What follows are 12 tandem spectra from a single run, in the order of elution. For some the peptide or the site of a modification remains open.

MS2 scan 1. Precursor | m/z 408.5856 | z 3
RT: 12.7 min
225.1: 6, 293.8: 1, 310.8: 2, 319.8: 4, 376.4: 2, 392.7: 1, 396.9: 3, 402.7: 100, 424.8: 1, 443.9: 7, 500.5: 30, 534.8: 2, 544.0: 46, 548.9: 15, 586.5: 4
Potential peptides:
1. HSLSGRPLK(tmt), firm
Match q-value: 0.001
Measured neutral mass: 1222.735 Da
Order not shown by the fragments: S4-R6, P7-L8
Fragment ions:
402.7 precursor-H2O+++
544.0 y8++
500.5 y7++
443.9 y6++
225.1 b2
586.5 y3
319.8 b6++
534.8 y8-H2O++
310.8 b6-H2O++
376.4 y1

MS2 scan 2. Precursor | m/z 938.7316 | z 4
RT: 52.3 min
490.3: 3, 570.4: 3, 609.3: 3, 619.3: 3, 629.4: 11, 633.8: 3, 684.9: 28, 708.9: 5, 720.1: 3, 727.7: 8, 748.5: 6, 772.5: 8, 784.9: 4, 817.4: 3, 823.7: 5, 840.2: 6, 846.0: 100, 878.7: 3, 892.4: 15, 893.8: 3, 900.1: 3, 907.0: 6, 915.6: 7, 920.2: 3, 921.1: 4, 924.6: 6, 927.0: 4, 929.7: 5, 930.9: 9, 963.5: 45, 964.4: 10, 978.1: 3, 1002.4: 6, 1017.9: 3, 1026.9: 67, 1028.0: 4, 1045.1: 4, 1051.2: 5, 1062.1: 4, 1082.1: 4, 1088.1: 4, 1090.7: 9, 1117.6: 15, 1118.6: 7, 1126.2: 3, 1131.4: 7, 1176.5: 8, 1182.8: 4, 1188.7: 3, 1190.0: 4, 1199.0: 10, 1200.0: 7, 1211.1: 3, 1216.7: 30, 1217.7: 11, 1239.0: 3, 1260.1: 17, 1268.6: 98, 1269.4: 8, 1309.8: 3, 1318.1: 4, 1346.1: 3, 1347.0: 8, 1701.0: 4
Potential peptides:
1. (tmt)-MEEESGAPGVPSGNGAPGPK(tmt)GEGERPAQNEK(tmt) isolated at M+1, good
2. (tmt)-MEEESGAPGVPSGN(deam)GAPGPK(tmt)GEGERPAQNEK(tmt), speculative
Deamidation and a 13C precursor both add about 1 Da.
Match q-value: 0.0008
Measured neutral mass: 3750.897 Da (M+1 peak)
Order not shown by the fragments: M1-E2, S5-G6, P8-G9, P11-N14, G18-E22, G23-R25, P26-K31
Fragment ions for the first candidate:
846.0 y21+++
1268.6 y21++
1026.9 y15++
963.5 b7
1216.7 b10
684.9 y15+++ or y10-H2O++
1260.1 y21-NH3++
1117.6 b9
892.4 b6
629.4 y9++
1217.7 b10 13C
964.4 b7 13C
1090.7 y17++
727.7 y17+++
1118.6 b9 13C
915.6 y6
748.5 b4
1182.8 y8-H2O
1062.1 y16++
978.1 y14++
619.3 b3
490.3 b2
817.4 b5-H2O
1188.7 a10

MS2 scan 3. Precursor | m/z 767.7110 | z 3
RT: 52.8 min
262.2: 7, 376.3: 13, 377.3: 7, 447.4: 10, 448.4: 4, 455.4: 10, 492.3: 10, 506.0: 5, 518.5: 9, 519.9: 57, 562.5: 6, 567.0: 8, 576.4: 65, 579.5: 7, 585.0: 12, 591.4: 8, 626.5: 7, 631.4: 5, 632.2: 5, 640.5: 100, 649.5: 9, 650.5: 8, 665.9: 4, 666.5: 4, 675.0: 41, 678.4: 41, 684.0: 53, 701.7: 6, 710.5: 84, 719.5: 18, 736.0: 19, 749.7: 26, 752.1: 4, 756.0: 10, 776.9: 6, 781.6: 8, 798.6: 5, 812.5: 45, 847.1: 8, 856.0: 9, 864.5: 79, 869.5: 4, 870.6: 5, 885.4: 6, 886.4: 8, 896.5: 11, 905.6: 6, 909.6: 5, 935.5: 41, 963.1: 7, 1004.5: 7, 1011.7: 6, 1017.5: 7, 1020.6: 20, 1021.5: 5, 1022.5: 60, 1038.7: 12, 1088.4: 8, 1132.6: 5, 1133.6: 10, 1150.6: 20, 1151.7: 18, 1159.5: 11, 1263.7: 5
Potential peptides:
1. (tmt)-IHVSDQELQSAN(deam)ASVDDSR, firm
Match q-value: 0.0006
Measured neutral mass: 2300.111 Da
Order not shown by the fragments: I1-V3, S18-R19
Fragment ions:
640.5 b9++
710.5 b11-H2O++
864.5 y8
1022.5 y10
519.9 b7++
684.0 b10++
812.5 b13++
935.5 y9
675.0 b10-H2O++
678.4 y6
1020.6 b17++ or b7-H2O
1150.6 y11
719.5 b11++
1038.7 b7
896.5 b15-H2O++
455.4 b6++
492.3 y4
856.0 b14++
649.5 b4-NH3
591.4 y5
781.6 b5
847.1 b14-H2O++
567.0 y11-H2O++
262.2 y2
579.5 b3
1004.5 y10-H2O
963.1 b16++
776.9 b12++
1011.7 b17-H2O++
905.6 b15++
1132.6 y11-H2O
1263.7 y12
909.6 b6
666.5 b4

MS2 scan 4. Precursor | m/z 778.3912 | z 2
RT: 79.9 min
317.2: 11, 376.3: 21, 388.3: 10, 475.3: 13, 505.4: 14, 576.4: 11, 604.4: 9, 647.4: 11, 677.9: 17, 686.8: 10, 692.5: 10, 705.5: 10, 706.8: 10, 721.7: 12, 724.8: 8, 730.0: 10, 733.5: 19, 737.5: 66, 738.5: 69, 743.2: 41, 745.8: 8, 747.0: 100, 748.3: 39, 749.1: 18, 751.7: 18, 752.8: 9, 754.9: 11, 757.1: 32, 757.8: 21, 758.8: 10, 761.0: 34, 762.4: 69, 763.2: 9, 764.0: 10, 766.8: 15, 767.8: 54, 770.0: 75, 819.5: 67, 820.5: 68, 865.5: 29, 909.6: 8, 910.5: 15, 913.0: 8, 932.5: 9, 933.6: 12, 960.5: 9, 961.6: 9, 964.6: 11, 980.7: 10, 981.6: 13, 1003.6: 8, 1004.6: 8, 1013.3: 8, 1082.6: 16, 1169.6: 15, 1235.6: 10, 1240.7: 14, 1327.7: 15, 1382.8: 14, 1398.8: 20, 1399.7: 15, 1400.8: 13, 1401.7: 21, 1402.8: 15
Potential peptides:
1. (tmt)-SASTAGDIAC(cam)AFR, firm
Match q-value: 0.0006
Measured neutral mass: 1554.768 Da
Order not shown by the fragments: G6-D7, C10-R13
Fragment ions:
819.5 b7
737.5 y6
475.3 b3
317.2 b1
576.4 b4
647.4 b5
388.3 b2
980.7 y9
932.5 b8
909.6 y8
1003.6 b9

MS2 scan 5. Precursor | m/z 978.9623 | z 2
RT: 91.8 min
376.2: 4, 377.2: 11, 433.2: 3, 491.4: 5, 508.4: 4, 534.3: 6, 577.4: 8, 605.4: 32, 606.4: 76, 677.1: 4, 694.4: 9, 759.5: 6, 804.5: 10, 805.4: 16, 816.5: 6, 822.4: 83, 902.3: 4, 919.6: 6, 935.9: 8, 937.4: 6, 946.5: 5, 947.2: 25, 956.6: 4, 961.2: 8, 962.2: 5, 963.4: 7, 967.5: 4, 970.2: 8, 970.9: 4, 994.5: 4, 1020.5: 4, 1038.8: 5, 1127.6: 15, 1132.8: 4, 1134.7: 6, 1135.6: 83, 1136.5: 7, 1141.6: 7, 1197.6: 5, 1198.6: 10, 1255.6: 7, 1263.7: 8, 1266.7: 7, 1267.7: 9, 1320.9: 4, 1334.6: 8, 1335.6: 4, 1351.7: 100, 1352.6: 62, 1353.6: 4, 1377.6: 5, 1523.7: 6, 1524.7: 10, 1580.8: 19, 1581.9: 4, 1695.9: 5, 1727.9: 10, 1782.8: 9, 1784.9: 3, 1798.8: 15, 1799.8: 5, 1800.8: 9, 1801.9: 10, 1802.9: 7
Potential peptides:
1. (tmt)-FGGNPGGFGN(deam)QGGFGNSR, firm
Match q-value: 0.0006
Measured neutral mass: 1955.910 Da
Order not shown by the fragments: none
Fragment ions:
1135.6 b10
822.4 y8
1352.6 y14
605.4 b4
1580.8 y17
805.4 y8-NH3
377.2 b1
804.5 y8-H2O
1198.6 y12
1524.7 b14
1782.8 b17
694.4 y7
970.2 precursor-H2O++
1334.6 y14-H2O
577.4 a4
1263.7 b11
963.4 b8
1255.6 y13
1136.5 b10 13C
1141.6 y11
919.6 y9-H2O
1523.7 y16
937.4 y9
759.5 b6
816.5 b7
1377.6 b13
1695.9 b16
946.5 b8-NH3
491.4 b3
1020.5 b9
376.2 y3
994.5 y10
1353.6 y14 13C
1581.9 y17 13C
433.2 y4

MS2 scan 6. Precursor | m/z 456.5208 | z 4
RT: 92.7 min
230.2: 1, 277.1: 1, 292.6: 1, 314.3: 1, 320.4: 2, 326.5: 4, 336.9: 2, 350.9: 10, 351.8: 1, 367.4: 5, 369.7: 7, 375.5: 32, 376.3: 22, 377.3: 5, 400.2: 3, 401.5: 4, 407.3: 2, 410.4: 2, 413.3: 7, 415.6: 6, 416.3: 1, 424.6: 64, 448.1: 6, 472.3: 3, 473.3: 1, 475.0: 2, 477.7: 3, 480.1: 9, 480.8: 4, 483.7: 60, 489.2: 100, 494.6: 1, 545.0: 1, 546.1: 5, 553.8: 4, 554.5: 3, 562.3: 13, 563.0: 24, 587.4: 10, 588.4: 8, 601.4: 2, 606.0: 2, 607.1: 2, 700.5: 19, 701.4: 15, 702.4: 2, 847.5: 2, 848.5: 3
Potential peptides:
1. RAPFDLFENK(tmt)K(tmt), firm
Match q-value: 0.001
Measured neutral mass: 1822.054 Da
Order not shown by the fragments: R1-F4, F7-N9
Fragment ions:
489.2 b8++ or y4++
424.6 b7++ or y3++
483.7 b10+++
375.5 y5+++
700.5 b6
562.3 y5++
587.4 b5
350.9 b6++
367.4 y2++
546.1 b9++
472.3 b4

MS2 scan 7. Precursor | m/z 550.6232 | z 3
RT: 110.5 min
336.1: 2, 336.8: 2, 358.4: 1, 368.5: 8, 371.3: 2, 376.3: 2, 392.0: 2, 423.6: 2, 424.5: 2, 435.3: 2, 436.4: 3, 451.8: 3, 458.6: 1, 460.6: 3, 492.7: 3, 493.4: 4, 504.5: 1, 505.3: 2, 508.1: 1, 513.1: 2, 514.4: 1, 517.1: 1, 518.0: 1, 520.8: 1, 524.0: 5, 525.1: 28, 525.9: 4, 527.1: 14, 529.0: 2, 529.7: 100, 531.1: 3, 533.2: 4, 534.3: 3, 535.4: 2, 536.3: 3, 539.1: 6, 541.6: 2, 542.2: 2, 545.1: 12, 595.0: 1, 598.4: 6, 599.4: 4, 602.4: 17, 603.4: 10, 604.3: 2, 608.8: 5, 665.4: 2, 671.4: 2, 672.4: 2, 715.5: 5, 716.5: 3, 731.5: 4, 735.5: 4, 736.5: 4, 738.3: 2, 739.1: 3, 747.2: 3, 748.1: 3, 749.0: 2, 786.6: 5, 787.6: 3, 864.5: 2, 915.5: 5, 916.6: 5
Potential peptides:
1. (tmt)-GISDLAQ(deam)HYLM(ox)R, firm
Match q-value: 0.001
Measured neutral mass: 1648.848 Da
Order not shown by the fragments: G1-D4, L10-R12
Fragment ions:
525.1 y8++
602.4 b4
527.1 b8++
545.1 precursor-H2O+++
368.5 y5++
598.4 y4
915.5 b7
786.6 b6
715.5 b5
735.5 y5
787.6 b6 13C
435.3 y3

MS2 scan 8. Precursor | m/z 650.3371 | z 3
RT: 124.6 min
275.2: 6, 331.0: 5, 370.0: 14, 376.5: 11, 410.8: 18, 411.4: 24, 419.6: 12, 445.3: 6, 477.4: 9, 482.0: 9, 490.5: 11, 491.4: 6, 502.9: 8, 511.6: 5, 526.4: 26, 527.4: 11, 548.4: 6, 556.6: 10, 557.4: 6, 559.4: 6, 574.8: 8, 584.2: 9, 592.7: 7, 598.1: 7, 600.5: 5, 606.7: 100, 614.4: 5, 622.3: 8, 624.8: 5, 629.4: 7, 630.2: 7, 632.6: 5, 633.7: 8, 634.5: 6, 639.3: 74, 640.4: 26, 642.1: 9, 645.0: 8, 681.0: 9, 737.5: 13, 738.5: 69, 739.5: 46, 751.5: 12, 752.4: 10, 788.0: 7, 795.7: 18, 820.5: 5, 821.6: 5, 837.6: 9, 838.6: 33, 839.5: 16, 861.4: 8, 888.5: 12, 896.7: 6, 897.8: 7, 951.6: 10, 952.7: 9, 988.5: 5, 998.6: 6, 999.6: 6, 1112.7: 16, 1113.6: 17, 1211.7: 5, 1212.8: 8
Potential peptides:
1. (tmt)-LFC(cam)TSC(cam)NVVLN(deam)HVR, firm
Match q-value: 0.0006
Measured neutral mass: 1947.989 Da
Order not shown by the fragments: L1-F2, C3-T4, H12-R14
Fragment ions:
606.7 b8++
639.3 y5
738.5 y6
838.6 b12++ or b5
526.4 y4
640.4 y5 13C
411.4 y3
1112.7 b7
370.0 y6++
751.5 b4
419.6 y7++
376.5 b4++
527.4 y4 13C
490.5 b2
951.6 y8
556.6 y9++
837.6 y7
998.6 b6
1211.7 b8

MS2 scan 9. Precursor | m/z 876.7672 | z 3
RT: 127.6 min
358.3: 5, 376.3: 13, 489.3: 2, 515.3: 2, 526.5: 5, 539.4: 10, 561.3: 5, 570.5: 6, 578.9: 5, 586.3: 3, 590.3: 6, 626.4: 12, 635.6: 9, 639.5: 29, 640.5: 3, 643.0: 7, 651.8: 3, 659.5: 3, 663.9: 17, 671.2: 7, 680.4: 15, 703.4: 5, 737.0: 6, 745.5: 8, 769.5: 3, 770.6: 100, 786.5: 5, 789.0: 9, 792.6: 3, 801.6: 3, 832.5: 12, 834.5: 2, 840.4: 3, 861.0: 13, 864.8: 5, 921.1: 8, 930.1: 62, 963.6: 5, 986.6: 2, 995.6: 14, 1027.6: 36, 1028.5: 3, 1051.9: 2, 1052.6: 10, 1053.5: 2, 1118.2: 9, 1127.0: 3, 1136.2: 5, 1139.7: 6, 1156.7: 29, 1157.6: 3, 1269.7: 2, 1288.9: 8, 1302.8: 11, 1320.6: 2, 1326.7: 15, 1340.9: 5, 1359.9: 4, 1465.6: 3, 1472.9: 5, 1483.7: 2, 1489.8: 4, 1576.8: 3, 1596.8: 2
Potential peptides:
1. (tmt)-QPAIMPGQSYGLEDGS(-h2o)C(cam)SYK(tmt), fair
2. (tmt)-QPAIMPGQSYGLED(-h2o)GSC(cam)SYK(tmt), speculative
Too few site-determining ions to place the modification firmly.
Measured neutral mass: 2627.280 Da
Fragment ions for the first candidate:
770.6 b5
930.1 y15++
1027.6 y7
1156.7 y8
639.5 b4
663.9 y10++
1326.7 y10
680.4 b11++
995.6 y16++
376.3 y1
626.4 y3
1302.8 b10
1052.6 b8
539.4 y2
635.6 y9++
789.0 y12++
1118.2 b19-H2O++
745.5 y11++
921.1 y15-H2O++
643.0 b10-H2O++
1139.7 b9
578.9 y8++
786.5 y4
1472.9 b12
526.5 b3
1136.2 y19++
1359.9 b11
1489.8 y11
1028.5 y7 13C
769.5 y4-NH3
1157.6 y8 13C
801.6 b13++
640.5 b4 13C
1576.8 y12
792.6 b13-H2O++
1269.7 y9
1053.5 b8 13C
986.6 y16-H2O++

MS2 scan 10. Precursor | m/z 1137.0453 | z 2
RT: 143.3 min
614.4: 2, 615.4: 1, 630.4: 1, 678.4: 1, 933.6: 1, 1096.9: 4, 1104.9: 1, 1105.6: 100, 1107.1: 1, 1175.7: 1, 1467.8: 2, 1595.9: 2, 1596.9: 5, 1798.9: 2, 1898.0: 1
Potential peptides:
1. (tmt)-M(ox)VSDEYEQLSSEALEAAR, tentative
Measured neutral mass: 2272.076 Da
Fragment ions:
1595.9 y14
678.4 b4
630.4 y6

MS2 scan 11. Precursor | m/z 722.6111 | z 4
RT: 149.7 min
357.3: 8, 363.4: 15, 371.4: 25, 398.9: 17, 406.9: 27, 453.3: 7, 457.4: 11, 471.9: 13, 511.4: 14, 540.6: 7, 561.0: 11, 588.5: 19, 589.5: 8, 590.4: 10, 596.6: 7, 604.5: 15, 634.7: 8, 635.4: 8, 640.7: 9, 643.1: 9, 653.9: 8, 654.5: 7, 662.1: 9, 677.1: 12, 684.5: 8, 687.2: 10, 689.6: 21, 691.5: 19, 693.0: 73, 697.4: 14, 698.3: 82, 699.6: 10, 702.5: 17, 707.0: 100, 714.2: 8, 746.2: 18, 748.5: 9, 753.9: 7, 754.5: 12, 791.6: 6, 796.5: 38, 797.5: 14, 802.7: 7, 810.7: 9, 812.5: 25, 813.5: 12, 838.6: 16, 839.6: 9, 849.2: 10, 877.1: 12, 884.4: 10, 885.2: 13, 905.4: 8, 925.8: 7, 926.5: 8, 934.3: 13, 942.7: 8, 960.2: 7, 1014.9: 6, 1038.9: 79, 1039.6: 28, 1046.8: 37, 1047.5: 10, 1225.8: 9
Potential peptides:
1. (tmt)-NLMHAPQVADAILGNQM(ox)FTHYDR, firm
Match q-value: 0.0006
Measured neutral mass: 2886.415 Da
Termini: one end was not made by the enzyme
Order not shown by the fragments: N1-L2, P6-Q7, V8-A9, G14-M17, Y21-D22
Fragment ions:
698.3 y18+++
796.5 b5
1046.8 y18++
689.6 b11++
588.5 b3
691.5 y5
746.2 b12++
398.9 b5++
838.6 y6
363.4 b4++
511.4 b7++
797.5 b5 13C
934.3 y16++
457.4 b2
590.4 y4
699.6 y11++
849.2 y14++ or y22+++
643.1 y10++
839.6 y6 13C
589.5 b3 13C
905.4 b22+++
653.9 b10++
802.7 b13++
453.3 y3
596.6 b9++
791.6 y13++

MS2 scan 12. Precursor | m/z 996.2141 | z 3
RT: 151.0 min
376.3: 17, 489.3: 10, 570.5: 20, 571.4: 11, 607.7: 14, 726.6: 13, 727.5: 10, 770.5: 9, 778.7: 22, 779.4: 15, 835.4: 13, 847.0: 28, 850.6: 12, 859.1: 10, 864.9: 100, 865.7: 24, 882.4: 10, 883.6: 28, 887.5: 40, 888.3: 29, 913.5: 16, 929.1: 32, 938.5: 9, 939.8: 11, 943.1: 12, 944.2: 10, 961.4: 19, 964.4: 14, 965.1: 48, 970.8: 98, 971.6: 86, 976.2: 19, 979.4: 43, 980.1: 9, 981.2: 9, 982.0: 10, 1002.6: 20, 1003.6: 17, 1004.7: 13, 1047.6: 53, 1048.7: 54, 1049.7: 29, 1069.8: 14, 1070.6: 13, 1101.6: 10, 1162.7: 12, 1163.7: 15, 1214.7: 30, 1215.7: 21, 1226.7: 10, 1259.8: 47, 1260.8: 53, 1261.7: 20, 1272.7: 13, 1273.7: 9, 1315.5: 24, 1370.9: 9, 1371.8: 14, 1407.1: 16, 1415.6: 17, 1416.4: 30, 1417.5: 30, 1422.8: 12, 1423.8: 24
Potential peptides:
1. (tmt)-ETTYYDVLGVK(tmt)PN(deam)ATQEELK(tmt), good
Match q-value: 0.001
Measured neutral mass: 2985.620 Da
Order not shown by the fragments: E1-D6, G9-V10, A14-L19
Fragment ions:
864.9 b11++
970.8 b13++
1047.6 y7
1259.8 y9
887.5 b5 or y12++
1214.7 b8
1215.7 b8 13C
1002.6 b6
376.3 y1
1162.7 y8
1101.6 b7
1370.9 b10

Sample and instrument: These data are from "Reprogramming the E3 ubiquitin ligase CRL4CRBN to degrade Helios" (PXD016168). Sample: Homo sapiens. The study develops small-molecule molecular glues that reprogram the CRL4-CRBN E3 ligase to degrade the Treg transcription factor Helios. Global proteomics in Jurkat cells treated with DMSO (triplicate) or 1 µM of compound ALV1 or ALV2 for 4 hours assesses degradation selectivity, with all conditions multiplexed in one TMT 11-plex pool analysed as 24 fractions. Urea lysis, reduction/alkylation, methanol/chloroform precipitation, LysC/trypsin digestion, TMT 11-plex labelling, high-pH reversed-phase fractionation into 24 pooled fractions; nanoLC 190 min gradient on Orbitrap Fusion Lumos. Sample conditions: run type: fraction series; strain: Jurkat; material: cells; health: T-cell acute lymphoblastic leukemia cell line; time: 4 hours; tmt channels: vehicle (DMSO) x3, ALV1 1 µM, ALV2 1 µM; fraction: 20. Protease used: trypsin. Fragment spectra were generated by CID and measured on Orbitrap Fusion Lumos. Fragments were measured at unit resolution, so match them within 0.5 m/z.